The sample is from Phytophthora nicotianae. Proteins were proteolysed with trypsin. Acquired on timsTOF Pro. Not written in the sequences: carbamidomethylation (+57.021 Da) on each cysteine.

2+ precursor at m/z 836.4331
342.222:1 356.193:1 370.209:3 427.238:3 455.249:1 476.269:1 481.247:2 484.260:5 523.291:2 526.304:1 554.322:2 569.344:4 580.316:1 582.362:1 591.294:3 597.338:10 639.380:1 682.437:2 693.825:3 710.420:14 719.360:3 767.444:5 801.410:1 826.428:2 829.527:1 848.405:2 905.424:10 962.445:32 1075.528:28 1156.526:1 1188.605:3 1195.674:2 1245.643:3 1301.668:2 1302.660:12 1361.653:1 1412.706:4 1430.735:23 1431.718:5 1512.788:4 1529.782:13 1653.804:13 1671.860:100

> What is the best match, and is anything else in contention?
AAVQGGILGGEQDDLTK, probability 99%

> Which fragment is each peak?
int. AVQG 356.193, b4 370.209, b5 427.238, y4 476.269, b6 484.260, a7 569.344, b7-NH3 580.316, y5 591.294, b7 597.338, b8 710.420, y6 719.360, b9 767.444, y7 848.405, y8 905.424, y9 962.445, y10 1075.528, y11 1188.605, y12 1245.643, y13 1302.660, y14-H2O 1412.706, y14 1430.735, y15 1529.782, precursor 1671.860

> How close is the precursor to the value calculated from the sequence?
The calculated m/z comes out at 836.4310, for an error of +2.5 ppm.

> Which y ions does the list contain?
y4, y5, y6, y7, y8, y9, y10, y11, y12, y13, y14 and y15.